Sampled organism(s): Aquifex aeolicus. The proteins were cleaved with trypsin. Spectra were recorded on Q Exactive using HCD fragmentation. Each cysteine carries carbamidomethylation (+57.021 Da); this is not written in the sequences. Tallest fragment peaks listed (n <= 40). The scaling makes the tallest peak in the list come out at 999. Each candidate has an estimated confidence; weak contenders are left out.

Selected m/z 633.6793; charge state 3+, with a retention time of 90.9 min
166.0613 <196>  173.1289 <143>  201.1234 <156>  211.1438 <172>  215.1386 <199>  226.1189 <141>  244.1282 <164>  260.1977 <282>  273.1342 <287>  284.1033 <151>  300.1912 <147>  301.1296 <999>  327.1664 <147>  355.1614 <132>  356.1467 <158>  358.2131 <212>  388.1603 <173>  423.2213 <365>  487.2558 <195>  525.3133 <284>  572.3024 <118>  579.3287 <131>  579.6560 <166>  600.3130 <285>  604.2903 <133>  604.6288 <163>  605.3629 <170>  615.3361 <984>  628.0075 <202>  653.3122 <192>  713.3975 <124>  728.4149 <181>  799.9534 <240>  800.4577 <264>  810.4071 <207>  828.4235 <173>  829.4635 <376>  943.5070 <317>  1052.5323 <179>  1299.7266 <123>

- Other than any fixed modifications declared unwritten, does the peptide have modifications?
  No, nothing to report.

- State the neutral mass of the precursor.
  The value is 1898.016 Da, the product of (m/z − 1.00728) and 3.

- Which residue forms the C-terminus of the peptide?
  Lysine, i.e. K.

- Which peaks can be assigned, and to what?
  260.1977: y2 +LK
615.3361: y5 +PEE
728.4149: y6 +L
829.4635: y7 +T
943.5070: y8 +N
1299.7266: y11 +IDK
799.9534: y14^2 +SLV
301.1296: b2 +YH
388.1603: b3 +S
600.3130: b5 +LV
713.3975: b6 +I
828.4235: b7 +D
810.4071: b7-H2O
273.1342: a2
628.0075: prec-NH3^3
173.1289: int SL-CO
201.1234: int SL
211.1438: int LP
215.1386: int TL
244.1282: int DK
300.1912: int SLV
356.1467: int PEE
800.4577: y14^2 isotope

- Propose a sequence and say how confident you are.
  1. YHSLVIDKNTLPEELK	high, 99%

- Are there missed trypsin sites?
  The sequence shows 1: after K8.

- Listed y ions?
  y2, y5, y6, y7, y8, y11 and y14.

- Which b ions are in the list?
  b2, b3, b5, b6 and b7.